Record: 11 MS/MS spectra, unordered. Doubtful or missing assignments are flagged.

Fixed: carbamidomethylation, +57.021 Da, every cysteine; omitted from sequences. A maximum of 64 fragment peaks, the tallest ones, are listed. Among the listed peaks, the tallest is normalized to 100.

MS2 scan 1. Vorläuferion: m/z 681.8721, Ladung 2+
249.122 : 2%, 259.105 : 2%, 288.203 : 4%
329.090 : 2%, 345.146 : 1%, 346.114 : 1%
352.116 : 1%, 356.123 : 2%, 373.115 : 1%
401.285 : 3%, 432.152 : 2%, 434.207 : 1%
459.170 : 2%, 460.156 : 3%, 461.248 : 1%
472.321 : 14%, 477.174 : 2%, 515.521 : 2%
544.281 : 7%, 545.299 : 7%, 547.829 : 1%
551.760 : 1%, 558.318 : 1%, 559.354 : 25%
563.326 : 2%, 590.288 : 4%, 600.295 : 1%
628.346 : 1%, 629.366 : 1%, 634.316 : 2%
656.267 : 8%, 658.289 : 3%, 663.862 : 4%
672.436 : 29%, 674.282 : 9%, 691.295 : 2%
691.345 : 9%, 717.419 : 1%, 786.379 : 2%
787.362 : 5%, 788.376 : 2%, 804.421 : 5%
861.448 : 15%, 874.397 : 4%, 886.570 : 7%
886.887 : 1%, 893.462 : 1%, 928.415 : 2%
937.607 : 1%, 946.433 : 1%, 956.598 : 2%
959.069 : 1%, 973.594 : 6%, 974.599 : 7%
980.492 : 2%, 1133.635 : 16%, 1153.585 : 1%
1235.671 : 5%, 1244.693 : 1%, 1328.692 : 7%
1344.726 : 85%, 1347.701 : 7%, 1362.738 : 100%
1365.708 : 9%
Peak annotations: 288.203 y2 +LR; 401.285 y3 +L; 472.321 y4 +A; 559.354 y5 +S; 672.436 y6 +L; 886.570 y7 +K(hib); 973.594 y8 +S; 1133.635 y9 +C; 477.174 b4; 691.295 b5 +K(hib); 558.318 y9-H2O++; 373.115 b3-NH3; 459.170 b4-H2O; 674.282 b5-NH3; 786.379 b6-H2O; 787.362 b6-NH3; 874.397 b7-NH3; 1362.738 p; 974.599 y8 isotope
First choice: QTCSK(hib)LSALLR
ID confidence: 90%

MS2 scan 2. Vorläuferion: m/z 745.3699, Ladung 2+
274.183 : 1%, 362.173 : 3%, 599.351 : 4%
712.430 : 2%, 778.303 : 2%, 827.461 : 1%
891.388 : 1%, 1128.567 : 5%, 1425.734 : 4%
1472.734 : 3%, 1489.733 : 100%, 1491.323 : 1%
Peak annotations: 274.183 y2 +VR; 599.351 y5 +PEV; 712.430 y6 +L; 827.461 y7 +D; 1128.567 y9 +WD; 362.173 b2 +K(hib)M(ox); 778.303 b5 +WDD; 891.388 b6 +L; 1489.733 p
First choice: K(hib)M(ox)WDDLPEVVR
ID confidence: 90%

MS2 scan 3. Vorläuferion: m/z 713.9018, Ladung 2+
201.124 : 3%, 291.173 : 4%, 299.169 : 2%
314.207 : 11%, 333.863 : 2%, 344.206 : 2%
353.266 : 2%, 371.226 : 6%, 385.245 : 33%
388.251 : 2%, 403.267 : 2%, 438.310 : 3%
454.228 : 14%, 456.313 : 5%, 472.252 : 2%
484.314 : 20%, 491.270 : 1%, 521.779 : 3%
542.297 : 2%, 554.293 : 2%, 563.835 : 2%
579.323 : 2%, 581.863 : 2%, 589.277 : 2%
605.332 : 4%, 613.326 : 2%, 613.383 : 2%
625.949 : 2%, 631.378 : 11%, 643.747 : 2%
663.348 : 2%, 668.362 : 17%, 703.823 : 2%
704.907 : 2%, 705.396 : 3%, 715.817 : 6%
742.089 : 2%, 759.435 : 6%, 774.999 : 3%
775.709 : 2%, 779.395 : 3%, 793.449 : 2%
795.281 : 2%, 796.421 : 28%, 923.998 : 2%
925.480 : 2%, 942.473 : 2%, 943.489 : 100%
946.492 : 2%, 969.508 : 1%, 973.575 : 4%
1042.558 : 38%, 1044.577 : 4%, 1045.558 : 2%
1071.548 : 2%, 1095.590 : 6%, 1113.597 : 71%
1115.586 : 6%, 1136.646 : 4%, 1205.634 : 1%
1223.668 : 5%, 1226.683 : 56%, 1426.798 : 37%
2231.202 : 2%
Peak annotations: 454.228 y4; 668.362 y5 +K(hib); 796.421 y6 +Q; 943.489 y7 +F; 472.252 y7++; 1042.558 y8 +V; 521.779 y8++; 1113.597 y9 +A; 1226.683 y10 +I; 201.124 b2 +SL; 314.207 b3 +I; 385.245 b4 +A; 484.314 b5 +V; 631.378 b6 +F; 759.435 b7 +Q; 973.575 b8 +K(hib); 1136.646 b9 +Y; 1223.668 b10 +S; 779.395 y6-NH3; 925.480 y7-H2O; 1095.590 y9-H2O; 605.332 y10-NH3++; 704.907 p-H2O++; 705.396 p-NH3++; 1426.798 p
First choice: SLIAVFQK(hib)YSGK
ID confidence: 90%

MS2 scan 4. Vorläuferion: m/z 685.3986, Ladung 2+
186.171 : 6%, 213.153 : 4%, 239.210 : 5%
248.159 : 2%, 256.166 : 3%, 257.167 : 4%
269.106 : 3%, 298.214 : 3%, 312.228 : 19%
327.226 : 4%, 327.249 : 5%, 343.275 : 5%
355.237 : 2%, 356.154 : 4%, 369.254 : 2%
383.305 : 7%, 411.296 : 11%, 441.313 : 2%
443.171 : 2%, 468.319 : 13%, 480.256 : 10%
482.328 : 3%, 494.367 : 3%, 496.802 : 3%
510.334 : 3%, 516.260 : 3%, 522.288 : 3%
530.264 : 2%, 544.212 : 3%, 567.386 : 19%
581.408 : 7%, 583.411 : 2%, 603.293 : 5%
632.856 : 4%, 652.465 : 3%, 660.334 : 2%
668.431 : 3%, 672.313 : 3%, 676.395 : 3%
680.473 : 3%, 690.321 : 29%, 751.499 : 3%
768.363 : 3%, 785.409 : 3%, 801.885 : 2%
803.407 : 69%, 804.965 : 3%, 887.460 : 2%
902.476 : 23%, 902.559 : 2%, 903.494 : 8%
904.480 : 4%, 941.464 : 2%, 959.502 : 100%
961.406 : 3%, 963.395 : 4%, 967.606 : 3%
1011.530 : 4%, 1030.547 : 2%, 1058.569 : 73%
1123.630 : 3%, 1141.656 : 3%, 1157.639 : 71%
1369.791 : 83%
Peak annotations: 248.159 y2 +TK; 516.260 y4 +MH; 603.293 y5 +S; 690.321 y6 +S; 803.407 y7 +I; 902.476 y8 +V; 959.502 y9 +G; 480.256 y9++; 1058.569 y10 +V; 1157.639 y11 +V; 312.228 b3 +IVV; 411.296 b4 +V; 468.319 b5 +G; 567.386 b6 +V; 680.473 b7 +I; 672.313 y6-H2O; 785.409 y7-H2O; 383.305 a4; 676.395 p-H2O++; 1369.791 p; 256.166 int VVG; 269.106 int MH; 298.214 int VVV; 355.237 int VVVG; 443.171 int SSMH
First choice: IVVVGVISSMHTK
ID confidence: 99%

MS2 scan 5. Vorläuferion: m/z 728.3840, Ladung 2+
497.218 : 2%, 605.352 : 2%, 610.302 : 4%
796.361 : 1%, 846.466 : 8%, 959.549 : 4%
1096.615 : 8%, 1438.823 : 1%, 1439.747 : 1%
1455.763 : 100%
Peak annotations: 846.466 y7; 959.549 y8 +I; 1096.615 y9 +H; 605.352 y10++ +I; 497.218 b4; 610.302 b5 +I; 796.361 b7 +AD; 1455.763 p
First choice: DMIHIADTK(hib)VAR
ID confidence: 35%

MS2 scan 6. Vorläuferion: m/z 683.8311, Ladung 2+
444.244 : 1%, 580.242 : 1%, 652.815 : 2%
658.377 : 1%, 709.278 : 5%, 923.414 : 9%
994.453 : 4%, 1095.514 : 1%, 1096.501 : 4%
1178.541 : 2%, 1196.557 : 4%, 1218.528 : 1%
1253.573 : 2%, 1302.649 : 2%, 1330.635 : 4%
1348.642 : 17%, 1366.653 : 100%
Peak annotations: 580.242 y4; 709.278 y5 +E; 923.414 y6 +K(hib); 994.453 y7 +A; 1095.514 y8 +T; 1196.557 y9 +T; 1253.573 y10 +G; 444.244 b5; 658.377 b6 +K(hib); 1178.541 y9-H2O; 1366.653 p
First choice: LGTTAK(hib)EEM(ox)ER
ID confidence: 90%

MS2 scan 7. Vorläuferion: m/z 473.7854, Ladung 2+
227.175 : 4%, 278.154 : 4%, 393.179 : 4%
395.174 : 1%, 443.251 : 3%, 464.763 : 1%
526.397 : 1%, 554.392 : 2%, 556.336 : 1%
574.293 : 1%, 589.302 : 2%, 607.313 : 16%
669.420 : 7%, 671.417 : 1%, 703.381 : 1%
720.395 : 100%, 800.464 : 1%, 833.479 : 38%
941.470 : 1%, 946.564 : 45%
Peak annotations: 278.154 y2 +MK; 393.179 y3 +D; 607.313 y4 +K(hib); 720.395 y5 +L; 833.479 y6 +L; 227.175 b2 +LL; 554.392 b4 +LK(hib); 669.420 b5 +D; 800.464 b6 +M; 589.302 y4-H2O; 526.397 a4; 946.564 p; 443.251 int LK(hib)D; 556.336 int LLK(hib)D; 574.293 int LK(hib)DM
First choice: LLLK(hib)DMK
ID confidence: 90%

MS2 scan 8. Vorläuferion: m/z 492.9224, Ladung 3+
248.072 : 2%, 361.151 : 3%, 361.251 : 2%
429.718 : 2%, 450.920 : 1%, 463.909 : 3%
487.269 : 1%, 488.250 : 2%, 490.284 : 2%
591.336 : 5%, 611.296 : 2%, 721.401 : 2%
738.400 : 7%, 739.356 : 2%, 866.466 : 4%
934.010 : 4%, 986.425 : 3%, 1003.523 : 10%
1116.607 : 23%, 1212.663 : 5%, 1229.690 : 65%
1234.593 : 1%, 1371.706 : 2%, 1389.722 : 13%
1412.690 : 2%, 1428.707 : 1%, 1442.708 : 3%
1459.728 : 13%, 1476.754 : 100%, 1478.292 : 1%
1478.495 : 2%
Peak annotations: 361.251 y2 +K(hib)K; 490.284 y3 +E; 591.336 y4 +T; 738.400 y5 +F; 866.466 y6 +Q; 1003.523 y7 +H; 1116.607 y8 +L; 1229.690 y9 +L; 1389.722 y10 +C; 463.909 y10+++; 248.072 b2 +SC; 361.151 b3 +L; 611.296 b5 +LH; 739.356 b6 +Q; 1212.663 y9-NH3; 1371.706 y10-H2O; 1476.754 p
First choice: SCLLHQFTEK(hib)K
ID confidence: 90%

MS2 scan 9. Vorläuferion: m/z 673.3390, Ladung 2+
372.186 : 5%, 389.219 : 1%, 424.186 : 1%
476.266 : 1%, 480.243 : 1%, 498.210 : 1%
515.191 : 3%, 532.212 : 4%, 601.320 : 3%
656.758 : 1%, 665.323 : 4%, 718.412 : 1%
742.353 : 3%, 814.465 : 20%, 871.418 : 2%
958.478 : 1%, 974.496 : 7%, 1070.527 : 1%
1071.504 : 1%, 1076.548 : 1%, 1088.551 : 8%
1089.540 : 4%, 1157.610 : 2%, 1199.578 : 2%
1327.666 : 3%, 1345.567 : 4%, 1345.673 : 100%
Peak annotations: 476.266 y3 +K(hib)DK; 814.465 y6 +PIQ; 974.496 y7 +C; 1088.551 y8 +N; 601.320 y9++ +I; 372.186 b4; 532.212 b5 +C; 742.353 b7 +PI; 1199.578 b10 +QK(hib)D; 1070.527 y8-H2O; 1071.504 y8-NH3; 515.191 b5-NH3; 1345.673 p
First choice: SGINCPIQK(hib)DK
ID confidence: 85%

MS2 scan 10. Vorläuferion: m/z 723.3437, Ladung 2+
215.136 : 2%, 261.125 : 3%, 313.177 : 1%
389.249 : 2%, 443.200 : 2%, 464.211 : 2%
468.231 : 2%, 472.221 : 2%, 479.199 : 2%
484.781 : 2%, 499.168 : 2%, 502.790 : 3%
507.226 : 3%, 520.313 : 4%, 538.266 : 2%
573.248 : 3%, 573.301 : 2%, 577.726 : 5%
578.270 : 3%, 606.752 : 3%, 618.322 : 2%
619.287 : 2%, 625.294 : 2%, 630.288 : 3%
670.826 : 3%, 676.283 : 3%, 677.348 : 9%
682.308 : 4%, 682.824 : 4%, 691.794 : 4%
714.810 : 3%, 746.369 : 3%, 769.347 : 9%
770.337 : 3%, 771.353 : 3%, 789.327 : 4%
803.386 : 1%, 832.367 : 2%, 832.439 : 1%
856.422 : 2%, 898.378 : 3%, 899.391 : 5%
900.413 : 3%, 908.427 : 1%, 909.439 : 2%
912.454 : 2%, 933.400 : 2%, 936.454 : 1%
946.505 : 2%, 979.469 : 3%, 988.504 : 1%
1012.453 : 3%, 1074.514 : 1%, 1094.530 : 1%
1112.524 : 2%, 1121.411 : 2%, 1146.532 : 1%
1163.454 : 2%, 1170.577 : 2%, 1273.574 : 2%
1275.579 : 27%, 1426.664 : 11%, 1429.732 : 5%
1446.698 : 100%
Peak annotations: 538.266 y4; 625.294 y5 +S; 682.308 y6 +G; 769.347 y7 +S; 898.378 y8 +E; 1112.524 y9 +K(hib); 1275.579 y10 +Y; 677.348 b5; 908.427 b8 +SGS; 979.469 b9 +A; 1094.530 y9-H2O; 746.369 b6-H2O; 803.386 b7-H2O
First choice: GLYK(hib)ESGSAYER
ID confidence: 90%

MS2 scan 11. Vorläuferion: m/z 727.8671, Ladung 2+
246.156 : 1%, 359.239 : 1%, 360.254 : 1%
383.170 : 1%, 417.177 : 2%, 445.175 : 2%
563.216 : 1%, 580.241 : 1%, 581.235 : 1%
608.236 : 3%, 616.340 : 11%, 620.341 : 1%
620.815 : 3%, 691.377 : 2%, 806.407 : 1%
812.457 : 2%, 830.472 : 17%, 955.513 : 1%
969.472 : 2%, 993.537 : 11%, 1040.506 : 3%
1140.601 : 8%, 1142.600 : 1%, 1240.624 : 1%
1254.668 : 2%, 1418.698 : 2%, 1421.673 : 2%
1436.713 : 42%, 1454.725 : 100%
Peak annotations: 246.156 y2 +AR; 359.239 y3 +L; 616.340 y5 +EQ; 830.472 y6 +K(hib); 993.537 y7 +Y; 1140.601 y8 +F; 812.457 y6-H2O; 445.175 b4-NH3; 608.236 b5-NH3; 1454.725 p
First choice: QDAFYK(hib)EQLAR
ID confidence: 90%

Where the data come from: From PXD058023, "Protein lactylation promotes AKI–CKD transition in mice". Source organism: Mus musculus. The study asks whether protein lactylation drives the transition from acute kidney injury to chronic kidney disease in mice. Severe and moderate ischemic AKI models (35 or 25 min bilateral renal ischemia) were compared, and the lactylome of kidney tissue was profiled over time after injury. The proteins were cleaved with trypsin. Data acquired on timsTOF Pro. Peaks come from MaxQuant's processed lists, in which most multiply charged fragments are given as 1+.